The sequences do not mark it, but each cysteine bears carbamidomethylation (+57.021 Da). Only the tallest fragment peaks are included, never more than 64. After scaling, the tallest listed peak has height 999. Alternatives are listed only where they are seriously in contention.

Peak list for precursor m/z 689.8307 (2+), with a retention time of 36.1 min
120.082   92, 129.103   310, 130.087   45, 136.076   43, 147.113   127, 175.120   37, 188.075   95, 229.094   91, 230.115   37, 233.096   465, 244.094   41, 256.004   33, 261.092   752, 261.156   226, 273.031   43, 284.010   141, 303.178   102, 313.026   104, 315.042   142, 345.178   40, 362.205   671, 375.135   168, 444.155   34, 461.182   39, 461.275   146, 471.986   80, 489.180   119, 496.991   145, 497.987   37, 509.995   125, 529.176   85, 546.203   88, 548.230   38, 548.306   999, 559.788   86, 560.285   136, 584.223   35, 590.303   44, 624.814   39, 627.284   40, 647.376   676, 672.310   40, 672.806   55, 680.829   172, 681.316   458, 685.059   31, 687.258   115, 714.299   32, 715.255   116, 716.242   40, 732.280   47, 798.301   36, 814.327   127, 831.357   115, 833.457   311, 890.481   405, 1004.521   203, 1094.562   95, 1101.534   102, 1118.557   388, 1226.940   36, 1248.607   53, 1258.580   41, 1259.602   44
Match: MENNGWVSVTNK [confident, 99%]
Molecular formula: C58H91N17O20S
Monoisotopic mass: 1377.6347 Da
Mass error: +8.8 ppm
Bonds covered: 10 of 11
Species: Homo sapiens
Peak annotations:
120.082   92 = ?, 129.103   310 = y1-H2O, 130.087   45 = y1-NH3, 136.076   43 = ?, 147.113   127 = y1, 175.120   37 = ?, 188.075   95 = ?, 229.094   91 = int(NN), 230.115   37 = ?, 233.096   465 = a2, 244.094   41 = int(EN), 256.004   33 = ?, 261.092   752 = b2, 261.156   226 = y2, 273.031   43 = ?, 284.010   141 = ?, 303.178   102 = ?, 313.026   104 = ?, 315.042   142 = ?, 345.178   40 = y3-NH3, 362.205   671 = y3, 375.135   168 = b3, 444.155   34 = ?, 461.182   39 = a4, 461.275   146 = y4, 471.986   80 = ?, 489.180   119 = b4, 496.991   145 = ?, 497.987   37 = ?, 509.995   125 = ?, 529.176   85 = b5-NH3, 546.203   88 = b5, 548.230   38 = ?, 548.306   999 = y5, 559.788   86 = y10(2+), 560.285   136 = ?, 584.223   35 = ?, 590.303   44 = ?, 624.814   39 = ?, 627.284   40 = ?, 647.376   676 = y6, 672.310   40 = ?, 672.806   55 = ?, 680.829   172 = p-H2O(2+), 681.316   458 = p-NH3(2+), 685.059   31 = ?, 687.258   115 = ?, 714.299   32 = ?, 715.255   116 = b6-NH3, 716.242   40 = ?, 732.280   47 = b6, 798.301   36 = ?, 814.327   127 = b7-NH3, 831.357   115 = b7, 833.457   311 = y7, 890.481   405 = y8, 1004.521   203 = y9, 1094.562   95 = ?, 1101.534   102 = y10-NH3, 1118.557   388 = y10, 1226.940   36 = ?, 1248.607   53 = ?, 1258.580   41 = ?, 1259.602   44 = ?

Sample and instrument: The specimen is from Homo sapiens. Fragmentation by HCD.